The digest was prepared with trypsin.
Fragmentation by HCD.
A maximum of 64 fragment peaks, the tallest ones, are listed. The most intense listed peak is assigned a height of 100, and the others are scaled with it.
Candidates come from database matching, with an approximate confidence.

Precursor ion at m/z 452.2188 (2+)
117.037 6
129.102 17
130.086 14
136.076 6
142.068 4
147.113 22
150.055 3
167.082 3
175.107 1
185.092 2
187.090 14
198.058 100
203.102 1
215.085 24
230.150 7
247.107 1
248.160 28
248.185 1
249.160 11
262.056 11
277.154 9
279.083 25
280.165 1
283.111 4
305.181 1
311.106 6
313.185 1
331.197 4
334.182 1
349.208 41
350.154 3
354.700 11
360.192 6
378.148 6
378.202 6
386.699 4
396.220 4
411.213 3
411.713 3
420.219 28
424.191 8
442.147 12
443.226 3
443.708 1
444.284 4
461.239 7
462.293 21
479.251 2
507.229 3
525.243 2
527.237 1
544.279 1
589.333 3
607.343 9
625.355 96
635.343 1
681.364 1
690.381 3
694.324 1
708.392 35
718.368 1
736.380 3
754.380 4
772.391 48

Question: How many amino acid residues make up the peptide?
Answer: 7 residues in total.

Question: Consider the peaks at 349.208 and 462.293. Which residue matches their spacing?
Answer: The residue mass of leucine or isoleucine (L/I) is 113.084, which matches the gap of 113.085.

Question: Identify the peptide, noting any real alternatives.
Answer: MM(+15.99)YLTTK
Certainty: very strong, 99%

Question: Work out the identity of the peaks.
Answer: y5 at 625.355; y6 at 772.391; y3 at 349.208; y6-CH4SO at 708.392; parent-CH4SO++ at 420.219; y2 at 248.160; b2 at 279.083; b2-CH4SO at 215.085; y1 at 147.113; y4 at 462.293; y1-H2O at 129.102; y1-NH3 at 130.086; b3 at 442.147; y6-CH4SO++ at 354.700; int. YL-CO at 249.160; int. YL at 277.154; y5-H2O at 607.343; int. M(+15.99)YL at 424.191; y2-H2O at 230.150; int. M(+15.99)Y at 311.106; Y immonium at 136.076; int. YLT at 378.202; int. YLT-H2O at 360.192; b3-CH4SO at 378.148; y4-H2O at 444.284; y3-H2O at 331.197; int. M(+15.99)Y-CO at 283.111; y6-H2O at 754.380; y6++ at 386.699; int. YLTT at 479.251; int. TT-H2O at 185.092; y5++ at 313.185; int. TT at 203.102; int. TT-CO at 175.107; parent-NH3++ at 443.708

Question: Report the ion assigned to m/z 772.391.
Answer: You are looking at y6 at m/z 772.391, which corresponds to the last 6 residues (MYLTTK), charge 1+.